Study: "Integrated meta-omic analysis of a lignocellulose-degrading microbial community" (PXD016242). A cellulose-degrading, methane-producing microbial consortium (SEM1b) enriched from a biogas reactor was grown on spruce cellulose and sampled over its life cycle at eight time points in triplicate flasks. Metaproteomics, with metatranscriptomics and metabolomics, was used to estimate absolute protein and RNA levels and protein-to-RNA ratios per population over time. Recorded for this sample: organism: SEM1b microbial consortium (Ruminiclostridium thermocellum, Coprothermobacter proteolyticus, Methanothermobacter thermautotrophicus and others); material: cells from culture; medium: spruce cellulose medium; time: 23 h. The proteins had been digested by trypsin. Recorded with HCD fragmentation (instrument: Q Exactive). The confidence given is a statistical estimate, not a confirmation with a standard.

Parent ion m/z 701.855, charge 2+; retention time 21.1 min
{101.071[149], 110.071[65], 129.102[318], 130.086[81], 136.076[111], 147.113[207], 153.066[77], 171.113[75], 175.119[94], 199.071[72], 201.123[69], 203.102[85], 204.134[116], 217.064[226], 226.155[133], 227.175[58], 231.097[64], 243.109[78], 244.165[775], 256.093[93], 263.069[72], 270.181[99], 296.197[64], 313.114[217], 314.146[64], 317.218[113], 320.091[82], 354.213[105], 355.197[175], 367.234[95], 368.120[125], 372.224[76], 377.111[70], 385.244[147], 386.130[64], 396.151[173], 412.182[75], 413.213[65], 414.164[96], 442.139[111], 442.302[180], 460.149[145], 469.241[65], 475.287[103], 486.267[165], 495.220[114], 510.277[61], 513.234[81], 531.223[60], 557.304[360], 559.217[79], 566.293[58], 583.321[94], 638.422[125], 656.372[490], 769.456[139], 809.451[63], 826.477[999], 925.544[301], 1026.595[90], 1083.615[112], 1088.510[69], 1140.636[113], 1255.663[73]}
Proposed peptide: M[Oxidation]N[Deamidated]GGTVGIVANQPK (high, 99%)
Modified residues: oxidation on M1 and deamidation on N2 | Theoretical neutral mass: 1401.6922 Da | Intensity explained: 70% | Bond coverage: 13 of 13 | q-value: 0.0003 | Organism: Acetivibrio thermocellus | Order taken from the database: none
Identified fragments: 826.48 -> y8, 244.17 -> y2, 656.37 -> y6, 557.30 -> y5, 129.10 -> y1-H2O, 925.54 -> y9, 313.11 -> b4-CH4SO, 147.11 -> y1, 355.20 -> y3-NH3, 486.27 -> y4, 101.07 -> imm Q, 460.15 -> b5-H2O, 769.46 -> y7, 226.16 -> y2-H2O, 1140.64 -> y12, 1083.62 -> y11, 354.21 -> y3-H2O, 270.18 -> int. VGI, 414.16 -> b5-CH4SO, 256.09 -> b3-CH4SO, 1026.60 -> y10, 320.09 -> b3, 130.09 -> y1-NH3, 513.23 -> b6-CH4SO, 559.22 -> b6-H2O, 243.11 -> int. NQ, 372.22 -> y3, 171.11 -> int. GI, 1255.66 -> y13, 199.07 -> b2-CH4SO, 263.07 -> b2, 377.11 -> b4, 201.12 -> int. TV, 469.24 -> y4-NH3, 413.21 -> int. VANQ, 314.15 -> int. ANQ, 809.45 -> y8-NH3